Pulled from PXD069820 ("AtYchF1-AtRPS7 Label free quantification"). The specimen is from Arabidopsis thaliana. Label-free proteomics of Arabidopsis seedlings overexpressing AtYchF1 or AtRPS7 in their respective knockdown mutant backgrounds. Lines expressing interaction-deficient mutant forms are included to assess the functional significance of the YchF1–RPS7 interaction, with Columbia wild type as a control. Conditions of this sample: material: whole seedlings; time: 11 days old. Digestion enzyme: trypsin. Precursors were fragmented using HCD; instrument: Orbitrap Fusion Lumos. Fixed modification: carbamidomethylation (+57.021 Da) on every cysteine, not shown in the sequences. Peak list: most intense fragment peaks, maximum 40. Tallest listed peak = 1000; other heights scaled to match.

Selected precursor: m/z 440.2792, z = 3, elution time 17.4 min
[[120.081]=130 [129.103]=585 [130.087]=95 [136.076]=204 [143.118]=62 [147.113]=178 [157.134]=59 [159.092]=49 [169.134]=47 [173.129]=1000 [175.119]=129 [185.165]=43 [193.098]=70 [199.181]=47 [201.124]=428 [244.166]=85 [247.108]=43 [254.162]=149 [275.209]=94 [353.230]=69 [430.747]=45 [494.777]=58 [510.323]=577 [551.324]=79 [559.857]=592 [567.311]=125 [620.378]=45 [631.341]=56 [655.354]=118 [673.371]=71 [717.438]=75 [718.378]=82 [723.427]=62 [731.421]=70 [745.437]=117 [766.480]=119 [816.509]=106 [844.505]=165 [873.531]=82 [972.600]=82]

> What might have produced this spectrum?
SIVPRPPPSLKK - 99%

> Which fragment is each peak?
- 147.113: y1
- 275.209: y2
- 766.480: y7
- 510.323: y9^2+
- 559.857: y10^2+
- 201.124: b2
- 844.505: b8
- 129.103: y1-18
- 130.087: y1-17
- 173.129: a2
- 816.509: a8
- 254.162: int PR
- 353.230: int VPR
- 620.378: int PPPSLK